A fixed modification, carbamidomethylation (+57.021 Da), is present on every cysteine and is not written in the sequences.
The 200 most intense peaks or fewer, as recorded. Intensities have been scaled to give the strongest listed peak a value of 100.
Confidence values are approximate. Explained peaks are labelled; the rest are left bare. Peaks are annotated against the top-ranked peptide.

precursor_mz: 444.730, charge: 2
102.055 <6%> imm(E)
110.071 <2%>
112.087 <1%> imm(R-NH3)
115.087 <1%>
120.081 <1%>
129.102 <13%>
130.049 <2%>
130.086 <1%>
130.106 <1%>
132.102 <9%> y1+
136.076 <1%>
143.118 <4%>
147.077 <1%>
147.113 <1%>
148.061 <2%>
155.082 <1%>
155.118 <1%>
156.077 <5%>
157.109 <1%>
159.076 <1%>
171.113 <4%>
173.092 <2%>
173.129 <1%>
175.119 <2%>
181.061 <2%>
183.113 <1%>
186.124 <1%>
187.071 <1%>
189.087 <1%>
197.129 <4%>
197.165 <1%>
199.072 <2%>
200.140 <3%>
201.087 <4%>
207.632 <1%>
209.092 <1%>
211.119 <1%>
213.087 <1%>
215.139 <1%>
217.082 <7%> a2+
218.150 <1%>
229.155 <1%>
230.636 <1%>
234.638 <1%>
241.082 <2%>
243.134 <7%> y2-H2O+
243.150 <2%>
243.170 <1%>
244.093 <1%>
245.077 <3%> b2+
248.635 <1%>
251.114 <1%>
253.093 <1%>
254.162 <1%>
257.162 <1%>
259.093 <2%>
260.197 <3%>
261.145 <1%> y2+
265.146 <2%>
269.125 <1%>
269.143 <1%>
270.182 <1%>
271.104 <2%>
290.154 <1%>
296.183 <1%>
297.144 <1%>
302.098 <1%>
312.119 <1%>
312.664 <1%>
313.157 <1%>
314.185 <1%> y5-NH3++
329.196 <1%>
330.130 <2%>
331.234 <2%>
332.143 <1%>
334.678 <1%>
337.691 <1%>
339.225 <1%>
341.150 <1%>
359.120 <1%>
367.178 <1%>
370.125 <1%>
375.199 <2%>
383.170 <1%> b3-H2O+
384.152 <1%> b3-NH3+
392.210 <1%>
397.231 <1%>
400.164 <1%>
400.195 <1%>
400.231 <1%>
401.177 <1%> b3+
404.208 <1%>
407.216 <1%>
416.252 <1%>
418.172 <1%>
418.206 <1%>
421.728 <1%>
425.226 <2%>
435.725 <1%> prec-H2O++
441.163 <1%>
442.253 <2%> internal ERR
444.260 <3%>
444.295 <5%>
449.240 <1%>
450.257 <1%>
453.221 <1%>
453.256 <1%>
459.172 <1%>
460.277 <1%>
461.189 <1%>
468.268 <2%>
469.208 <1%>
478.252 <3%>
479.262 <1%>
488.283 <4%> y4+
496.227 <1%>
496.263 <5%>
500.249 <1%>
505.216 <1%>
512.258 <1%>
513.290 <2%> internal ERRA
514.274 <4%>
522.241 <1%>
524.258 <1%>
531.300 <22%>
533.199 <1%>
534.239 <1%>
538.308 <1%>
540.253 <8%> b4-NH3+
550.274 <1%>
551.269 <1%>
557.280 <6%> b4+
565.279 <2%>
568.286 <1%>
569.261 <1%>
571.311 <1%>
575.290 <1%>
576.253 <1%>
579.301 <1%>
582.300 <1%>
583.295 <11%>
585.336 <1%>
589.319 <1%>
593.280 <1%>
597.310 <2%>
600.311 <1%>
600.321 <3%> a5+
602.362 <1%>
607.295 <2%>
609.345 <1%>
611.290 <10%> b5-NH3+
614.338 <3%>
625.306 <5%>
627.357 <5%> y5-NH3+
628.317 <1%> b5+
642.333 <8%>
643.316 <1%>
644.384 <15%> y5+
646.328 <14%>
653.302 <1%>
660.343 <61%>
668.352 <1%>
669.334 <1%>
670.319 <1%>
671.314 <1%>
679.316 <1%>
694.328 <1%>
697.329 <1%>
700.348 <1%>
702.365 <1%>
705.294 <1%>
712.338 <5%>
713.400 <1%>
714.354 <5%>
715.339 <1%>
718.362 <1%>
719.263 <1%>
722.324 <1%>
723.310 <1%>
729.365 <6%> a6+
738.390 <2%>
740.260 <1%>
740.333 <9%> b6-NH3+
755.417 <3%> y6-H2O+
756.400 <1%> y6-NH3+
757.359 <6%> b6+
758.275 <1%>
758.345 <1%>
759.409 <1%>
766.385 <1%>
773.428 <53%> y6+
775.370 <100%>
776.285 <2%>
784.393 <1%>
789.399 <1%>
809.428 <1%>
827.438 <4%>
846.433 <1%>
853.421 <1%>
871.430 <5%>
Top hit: DERRAEL
Chance of being right: 0.99
Competing matches: n/a
Theoretical neutral mass: 887.4461 Da; Share of listed intensity explained: 28%; Cleavages seen: 6 of 6; Taxon: Caenorhabditis elegans; Observed mass: 887.445 Da; Residues the ladder does not order: none

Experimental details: The biological material was derived from Caenorhabditis elegans. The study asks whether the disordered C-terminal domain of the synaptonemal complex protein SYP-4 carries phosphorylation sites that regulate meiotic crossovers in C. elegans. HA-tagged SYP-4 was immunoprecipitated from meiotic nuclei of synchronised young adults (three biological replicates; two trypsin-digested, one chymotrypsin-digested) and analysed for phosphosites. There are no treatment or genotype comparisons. Sample details: strain: syp-4::ha(ie29); gfp::cosa-1(meIs8); genotype: HA-tagged SYP-4, GFP-tagged COSA-1; material: meiotic nuclei from germline; time: young adult (48 hours after L1); medium: peptone-enriched nematode growth medium with E. coli OP50; treatment: bait: anti-HA antibody (SYP-4::HA); extract: anti-HA immunoprecipitation, in-gel digestion. Protease used: chymotrypsin.